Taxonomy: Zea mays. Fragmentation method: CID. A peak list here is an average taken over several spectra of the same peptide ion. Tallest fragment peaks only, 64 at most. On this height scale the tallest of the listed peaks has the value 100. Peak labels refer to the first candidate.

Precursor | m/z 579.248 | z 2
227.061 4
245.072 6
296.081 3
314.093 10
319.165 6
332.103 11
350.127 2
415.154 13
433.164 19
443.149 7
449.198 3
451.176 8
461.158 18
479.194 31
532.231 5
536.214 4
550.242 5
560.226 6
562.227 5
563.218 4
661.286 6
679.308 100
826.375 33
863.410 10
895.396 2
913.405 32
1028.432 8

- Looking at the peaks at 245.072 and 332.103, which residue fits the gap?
  With a residue mass of 87.032, serine (S) matches the gap of 87.031.

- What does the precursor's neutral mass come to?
  1156.481 Da, found by subtracting 1.00728 from the m/z and multiplying the difference by 2.

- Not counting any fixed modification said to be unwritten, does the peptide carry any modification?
  Yes. What should be reported: carbamidomethylation on C7.

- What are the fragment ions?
  826.375 y7; 913.405 y8; 479.194 y4; 461.158 b4-18; 332.103 b3; 314.093 b3-18; 1028.432 y9; 661.286 b6-18; 560.226 b5-18; 245.072 b2; 319.165 y3; 562.227 y5-18; 563.218 y5-17; 227.061 b2-18; 449.198 internal-DSFV; 895.396 y8-18; 350.127 internal-DSF

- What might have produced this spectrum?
  EDSFVTC(cam)SGR (0.99)

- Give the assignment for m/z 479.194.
  mz=479.194; ion=y4; description=the last 4 residues (CSGR), charge 1+

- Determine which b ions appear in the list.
  b2 and b3.

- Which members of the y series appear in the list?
  y3, y4, y7, y8 and y9.